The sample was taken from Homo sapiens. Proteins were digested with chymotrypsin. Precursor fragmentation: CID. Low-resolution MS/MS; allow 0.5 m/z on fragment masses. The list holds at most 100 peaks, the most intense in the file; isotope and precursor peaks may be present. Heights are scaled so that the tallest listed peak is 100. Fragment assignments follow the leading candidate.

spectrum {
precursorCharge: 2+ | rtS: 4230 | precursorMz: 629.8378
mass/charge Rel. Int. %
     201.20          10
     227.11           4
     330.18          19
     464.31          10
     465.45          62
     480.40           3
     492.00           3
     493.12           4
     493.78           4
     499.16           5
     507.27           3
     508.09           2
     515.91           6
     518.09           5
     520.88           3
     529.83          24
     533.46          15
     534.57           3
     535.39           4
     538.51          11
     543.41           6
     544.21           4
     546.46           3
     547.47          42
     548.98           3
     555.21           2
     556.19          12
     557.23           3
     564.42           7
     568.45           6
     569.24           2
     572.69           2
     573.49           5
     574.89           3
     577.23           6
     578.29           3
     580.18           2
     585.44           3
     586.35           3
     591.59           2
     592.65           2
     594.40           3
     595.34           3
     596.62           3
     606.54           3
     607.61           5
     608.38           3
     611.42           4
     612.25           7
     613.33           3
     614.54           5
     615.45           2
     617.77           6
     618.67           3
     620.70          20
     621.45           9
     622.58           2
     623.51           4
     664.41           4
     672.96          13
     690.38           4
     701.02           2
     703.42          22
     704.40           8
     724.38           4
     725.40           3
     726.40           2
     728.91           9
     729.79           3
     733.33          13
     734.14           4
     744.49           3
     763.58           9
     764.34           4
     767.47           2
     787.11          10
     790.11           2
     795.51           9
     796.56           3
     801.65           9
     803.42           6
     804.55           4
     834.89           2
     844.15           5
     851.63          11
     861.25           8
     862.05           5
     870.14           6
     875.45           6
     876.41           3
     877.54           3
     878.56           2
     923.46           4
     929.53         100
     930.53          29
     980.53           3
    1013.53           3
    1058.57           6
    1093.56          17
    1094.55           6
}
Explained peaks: 464.31 (y(4)), 535.39 (y(5) +A), 703.42 (y(7) +PA), 929.53 (y(9) +PE), 465.45 (y(9)^2+), 1058.57 (y(10) +E), 529.83 (y(10)^2+), 201.20 (b(2) +SL), 330.18 (b(3) +E), 556.19 (b(5) +PE), 724.38 (b(7) +PA), 795.51 (b(8) +A), 923.46 (b(9) +K), 980.53 (b(10) +G), 1093.56 (b(11) +L), 547.47 (b(11)^2+), 620.70 (p-H2O^2+), 557.23 (b(5) isotope), 704.40 (y(7) isotope), 796.56 (b(8) isotope), 930.53 (y(9) isotope), 1094.55 (b(11) isotope)
Best hit: SLEPEPAAKGLF
How sure: 99%
Monoisotopic mass: 1257.6605 Da; Precursor mass error: +0.4 ppm; Matched intensity: 54%; From protein: Protocadherin-1 (PCDH1, Q08174); Residues: 544-555; Taxon: Homo sapiens; Order not shown by the fragments: S1-L2, P4-E5, P6-A7